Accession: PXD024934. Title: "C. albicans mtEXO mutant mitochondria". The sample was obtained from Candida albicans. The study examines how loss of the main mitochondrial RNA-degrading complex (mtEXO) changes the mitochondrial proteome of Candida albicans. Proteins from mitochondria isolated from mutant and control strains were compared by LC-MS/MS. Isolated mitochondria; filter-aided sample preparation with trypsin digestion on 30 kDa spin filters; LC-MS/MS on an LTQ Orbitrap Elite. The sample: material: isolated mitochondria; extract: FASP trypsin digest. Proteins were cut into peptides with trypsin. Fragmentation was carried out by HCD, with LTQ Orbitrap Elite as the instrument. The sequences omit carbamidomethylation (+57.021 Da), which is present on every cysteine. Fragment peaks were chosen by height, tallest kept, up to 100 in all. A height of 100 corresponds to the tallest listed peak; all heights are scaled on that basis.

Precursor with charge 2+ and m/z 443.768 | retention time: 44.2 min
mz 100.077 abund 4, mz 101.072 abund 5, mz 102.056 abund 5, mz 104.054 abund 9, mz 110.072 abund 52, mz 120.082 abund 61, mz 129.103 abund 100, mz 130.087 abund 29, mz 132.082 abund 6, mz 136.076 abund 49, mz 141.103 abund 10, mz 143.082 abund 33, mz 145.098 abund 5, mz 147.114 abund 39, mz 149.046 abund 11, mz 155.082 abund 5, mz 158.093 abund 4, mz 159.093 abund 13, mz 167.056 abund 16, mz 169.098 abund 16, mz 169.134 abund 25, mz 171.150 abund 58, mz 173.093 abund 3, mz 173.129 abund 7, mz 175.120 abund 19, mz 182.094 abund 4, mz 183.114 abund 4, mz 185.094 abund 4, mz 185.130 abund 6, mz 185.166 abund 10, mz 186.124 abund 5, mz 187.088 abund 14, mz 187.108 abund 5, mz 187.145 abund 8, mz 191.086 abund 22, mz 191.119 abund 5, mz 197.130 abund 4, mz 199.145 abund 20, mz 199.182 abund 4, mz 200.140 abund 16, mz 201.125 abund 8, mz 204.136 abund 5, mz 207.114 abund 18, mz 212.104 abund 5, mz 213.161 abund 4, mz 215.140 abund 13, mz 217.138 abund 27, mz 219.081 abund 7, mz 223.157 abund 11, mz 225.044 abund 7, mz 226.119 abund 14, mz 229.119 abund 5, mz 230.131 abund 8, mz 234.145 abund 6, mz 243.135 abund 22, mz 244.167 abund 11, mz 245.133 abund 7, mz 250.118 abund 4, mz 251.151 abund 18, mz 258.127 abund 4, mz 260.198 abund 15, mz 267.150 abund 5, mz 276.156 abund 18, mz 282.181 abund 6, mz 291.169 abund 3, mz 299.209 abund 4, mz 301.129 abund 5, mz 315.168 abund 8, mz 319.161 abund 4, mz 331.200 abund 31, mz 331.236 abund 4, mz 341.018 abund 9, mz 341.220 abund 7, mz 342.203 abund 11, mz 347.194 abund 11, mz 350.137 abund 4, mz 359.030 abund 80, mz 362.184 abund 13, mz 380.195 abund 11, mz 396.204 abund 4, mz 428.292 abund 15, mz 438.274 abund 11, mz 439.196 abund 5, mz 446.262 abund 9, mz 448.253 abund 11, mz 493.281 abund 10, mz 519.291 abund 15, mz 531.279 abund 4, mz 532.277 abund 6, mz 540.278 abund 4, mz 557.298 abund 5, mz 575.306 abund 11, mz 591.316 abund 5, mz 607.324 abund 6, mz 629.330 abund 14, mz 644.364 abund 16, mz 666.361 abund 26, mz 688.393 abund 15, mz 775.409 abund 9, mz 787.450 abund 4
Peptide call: VVIEVAKE [90%]
Monoisotopic mass: 885.5171 Da | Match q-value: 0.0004 | Protein match: Yim1p (YIM1, Q5AHE9) | Location: 355-362 | Precursor neutral mass: 885.521 Da
Annotated peaks:
imm. E	102.056
a2	171.150
b2	199.145
y2	276.156
y3	347.194
y4	446.262
y5-H2O	557.298
y5	575.306
y6	688.393
Looks chimeric with: HLELYNKPALK (3+), giving y1 147.114, b2 251.151, y2 260.198, y3 331.236, b3 380.195, y4 428.292, b4 493.281